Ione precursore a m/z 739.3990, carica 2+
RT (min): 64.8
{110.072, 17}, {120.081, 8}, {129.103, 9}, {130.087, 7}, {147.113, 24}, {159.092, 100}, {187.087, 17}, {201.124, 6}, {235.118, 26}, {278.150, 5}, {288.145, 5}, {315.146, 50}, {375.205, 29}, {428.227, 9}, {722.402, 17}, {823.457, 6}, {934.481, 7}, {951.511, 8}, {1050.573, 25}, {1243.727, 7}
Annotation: y1+ (147.113), y2+ (278.150), y3+ (375.205), y6+ (722.402), y7+ (823.457), y8+ (951.511), y9+ (1050.573), b3+ (315.146), b4+ (428.227), y1-H2O+ (129.103), y1-NH3+ (130.087), y8-NH3+ (934.481), int. PH (235.118), imm H (110.072), imm W (159.092)
Sequence: GAWLVQTPHLPMK (65%); alternatively GAWIVQTPHLPMK (25%)
Neutral mass: 1476.783 Da

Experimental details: Species: Microbacterium sp. Conditions of this sample: strain: HG3. The protease here was trypsin. MS instrument: Q Exactive HF.